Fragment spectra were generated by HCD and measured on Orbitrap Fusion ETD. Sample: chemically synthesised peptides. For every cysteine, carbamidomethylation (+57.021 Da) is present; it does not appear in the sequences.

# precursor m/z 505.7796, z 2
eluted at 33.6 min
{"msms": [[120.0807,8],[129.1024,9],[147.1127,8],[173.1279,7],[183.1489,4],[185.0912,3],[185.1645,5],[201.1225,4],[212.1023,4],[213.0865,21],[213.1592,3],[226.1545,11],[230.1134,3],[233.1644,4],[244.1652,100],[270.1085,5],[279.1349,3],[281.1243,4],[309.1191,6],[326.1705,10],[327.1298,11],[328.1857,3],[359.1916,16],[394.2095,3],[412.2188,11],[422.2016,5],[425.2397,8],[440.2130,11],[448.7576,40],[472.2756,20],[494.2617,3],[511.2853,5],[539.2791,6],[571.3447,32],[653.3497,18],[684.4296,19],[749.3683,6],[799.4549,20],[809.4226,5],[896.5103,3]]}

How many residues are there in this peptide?
Length: 10 residues.

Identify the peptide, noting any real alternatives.
GGPDLVLDPK (very high)

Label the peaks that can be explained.
  147.1127 y1 +K
  244.1652 y2 +P
  359.1916 y3 +D
  472.2756 y4 +L
  571.3447 y5 +V
  684.4296 y6 +L
  799.4549 y7 +D
  896.5103 y8 +P
  448.7576 y8^2+
  212.1023 b3 +GGP
  327.1298 b4 +D
  440.2130 b5 +L
  539.2791 b6 +V
  129.1024 y1-18
  226.1545 y2-18
  309.1191 b4-18
  422.2016 b5-18
  412.2188 a5
  511.2853 a6
  185.0912 int. PD-28
  185.1645 int. LV-28
  213.0865 int. PD
  213.1592 int. LV
  270.1085 int. GPD
  326.1705 int. PDL
  328.1857 int. DLV
  425.2397 int. PDLV
  653.3497 int. PDLVLD